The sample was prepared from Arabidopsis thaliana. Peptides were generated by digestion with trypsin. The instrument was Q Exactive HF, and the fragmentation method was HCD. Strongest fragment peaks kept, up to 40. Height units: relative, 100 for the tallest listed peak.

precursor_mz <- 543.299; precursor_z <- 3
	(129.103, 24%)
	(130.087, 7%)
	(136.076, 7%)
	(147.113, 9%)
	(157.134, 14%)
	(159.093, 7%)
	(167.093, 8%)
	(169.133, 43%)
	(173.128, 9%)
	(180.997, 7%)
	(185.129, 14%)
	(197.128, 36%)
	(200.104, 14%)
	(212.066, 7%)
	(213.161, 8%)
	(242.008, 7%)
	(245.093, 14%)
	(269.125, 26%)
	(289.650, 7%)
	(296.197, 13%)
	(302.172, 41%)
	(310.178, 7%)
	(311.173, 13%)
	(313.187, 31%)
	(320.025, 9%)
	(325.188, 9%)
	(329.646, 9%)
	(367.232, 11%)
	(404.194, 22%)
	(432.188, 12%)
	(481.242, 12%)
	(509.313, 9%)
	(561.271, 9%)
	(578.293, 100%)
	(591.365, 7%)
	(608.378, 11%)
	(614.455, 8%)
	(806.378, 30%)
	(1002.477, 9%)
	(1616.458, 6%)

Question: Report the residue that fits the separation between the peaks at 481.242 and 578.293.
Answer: A residue mass of 97.053, that of proline (P), matches the observed gap of 97.051.

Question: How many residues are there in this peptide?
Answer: 15 residues.

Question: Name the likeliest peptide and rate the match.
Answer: {"LAQITVPVNNPGNYK": "very high"}

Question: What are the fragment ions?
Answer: y1-18 (129.103), y1-17 (130.087), imm. Y (136.076), y1 (147.113), a2 (157.134), internal VP-28 (169.133), b2 (185.129), internal VP (197.128), internal AQ (200.104), internal NPG (269.125), y5^2 (289.650), internal VPV (296.197), y2 (310.178), internal PVN (311.173), b3 (313.187), internal PGNY (432.188), y4 (481.242), b5-18 (509.313), y5-17 (561.271), y5 (578.293), b6-18 (608.378), y7 (806.378)

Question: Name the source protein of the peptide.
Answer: Vicilin-like seed storage protein At3g22640 (PAP85, Q9LUJ7), residues 175 to 189; the same sequence is also encoded elsewhere (other genes: 2).

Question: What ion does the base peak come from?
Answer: It is y5 at m/z 578.293: the last 5 residues (PGNYK), charge 1+.